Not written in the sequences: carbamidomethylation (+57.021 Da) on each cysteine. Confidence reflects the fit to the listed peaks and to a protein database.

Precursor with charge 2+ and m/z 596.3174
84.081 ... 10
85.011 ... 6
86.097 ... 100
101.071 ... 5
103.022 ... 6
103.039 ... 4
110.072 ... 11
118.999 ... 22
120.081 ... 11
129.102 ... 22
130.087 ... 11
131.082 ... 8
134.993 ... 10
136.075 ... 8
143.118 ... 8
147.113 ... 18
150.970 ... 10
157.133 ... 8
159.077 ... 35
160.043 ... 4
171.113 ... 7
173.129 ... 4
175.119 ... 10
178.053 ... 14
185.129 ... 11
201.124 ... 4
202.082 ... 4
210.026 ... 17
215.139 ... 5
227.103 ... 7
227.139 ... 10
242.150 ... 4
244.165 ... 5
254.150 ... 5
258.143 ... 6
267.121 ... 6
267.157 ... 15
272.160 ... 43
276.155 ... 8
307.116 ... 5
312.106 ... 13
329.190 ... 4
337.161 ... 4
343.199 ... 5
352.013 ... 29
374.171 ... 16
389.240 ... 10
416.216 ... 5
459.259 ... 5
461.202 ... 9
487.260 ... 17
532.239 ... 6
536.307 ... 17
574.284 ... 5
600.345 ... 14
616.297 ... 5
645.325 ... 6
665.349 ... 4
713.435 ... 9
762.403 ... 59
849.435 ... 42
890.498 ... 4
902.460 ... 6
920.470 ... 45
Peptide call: TGLASPEFIEK (99%)
Molecular formula: C54H86N12O18
Precursor error: +1.6 ppm
Intensity explained: 65%
Cleavages seen: 9 of 10
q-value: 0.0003
Source protein: E4 ubiquitin-protein ligase UFD2 (UFD2, P54860)
Precursor neutral mass: 1190.620 Da
Order not fixed by the main ion series: T1-G2
Peak assignments: imm K-NH3 84.081, imm L/I 86.097, imm F 120.081, y1-H2O 129.102, y1-NH3 130.087, a2 131.082, internal GL-CO 143.118, y1 147.113, internal LA-CO 157.133, b2 159.077, internal GL 171.113, internal LA 185.129, internal PE 227.103, internal GLA 242.150, a3 244.165, b3-H2O 254.150, y2-H2O 258.143, b3 272.160, y2 276.155, b4 343.199, internal PEF 374.171, y3 389.240, y7-H2O^2+ 416.216, internal SPEF 461.202, y4 536.307, internal PEFIE 616.297, y5 665.349, y6 762.403, y7 849.435, y8-H2O 902.460, y8 920.470

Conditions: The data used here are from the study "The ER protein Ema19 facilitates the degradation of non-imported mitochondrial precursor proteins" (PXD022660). Organisms in this study: Chlamydomonas reinhardtii and Saccharomyces cerevisiae. The sample: material: cell lysate; medium: full medium with 2% glucose; extract: GFP-Trap co-immunoprecipitation, on-bead tryptic digest. Enzyme used for proteolysis: trypsin. Spectrometer: Q Exactive HF. Processing: isotope clusters collapsed and converted to charge 1; other peaks left as measured.